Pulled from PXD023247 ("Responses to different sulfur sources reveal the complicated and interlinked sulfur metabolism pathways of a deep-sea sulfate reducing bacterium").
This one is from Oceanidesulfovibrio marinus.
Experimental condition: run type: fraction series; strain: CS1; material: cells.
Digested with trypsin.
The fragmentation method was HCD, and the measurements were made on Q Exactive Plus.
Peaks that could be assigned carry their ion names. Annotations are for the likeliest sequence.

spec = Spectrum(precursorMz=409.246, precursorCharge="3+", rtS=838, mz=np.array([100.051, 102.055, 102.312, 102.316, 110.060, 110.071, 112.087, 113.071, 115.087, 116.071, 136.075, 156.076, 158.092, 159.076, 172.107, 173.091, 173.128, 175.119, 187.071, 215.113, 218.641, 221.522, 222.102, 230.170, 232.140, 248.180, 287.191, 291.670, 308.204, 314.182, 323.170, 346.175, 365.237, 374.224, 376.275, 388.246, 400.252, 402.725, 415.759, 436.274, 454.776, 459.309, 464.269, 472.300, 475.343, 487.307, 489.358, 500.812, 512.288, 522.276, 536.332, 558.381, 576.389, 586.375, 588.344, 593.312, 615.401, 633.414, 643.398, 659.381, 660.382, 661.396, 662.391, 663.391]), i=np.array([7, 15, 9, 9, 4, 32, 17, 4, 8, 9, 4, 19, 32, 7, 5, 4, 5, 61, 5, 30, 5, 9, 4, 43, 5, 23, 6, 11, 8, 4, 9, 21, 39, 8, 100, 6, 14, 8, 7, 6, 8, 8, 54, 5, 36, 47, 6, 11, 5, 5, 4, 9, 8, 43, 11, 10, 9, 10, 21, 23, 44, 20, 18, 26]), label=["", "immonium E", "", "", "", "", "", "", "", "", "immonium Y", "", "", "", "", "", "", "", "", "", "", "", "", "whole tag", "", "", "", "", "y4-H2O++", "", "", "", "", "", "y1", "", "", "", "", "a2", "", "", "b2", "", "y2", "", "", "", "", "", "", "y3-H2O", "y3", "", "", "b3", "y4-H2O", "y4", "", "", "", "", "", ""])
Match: [TMT6plex]-AYEGTVK[TMT6plex] (prob. 95%)
Elemental formula: C50[13C]8H94N10[15N]2O16
Explained intensity: 29%
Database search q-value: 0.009
Species: Oceanidesulfovibrio marinus
Precursor neutral mass: 1224.716 Da
Residues the ladder does not order: A1-Y2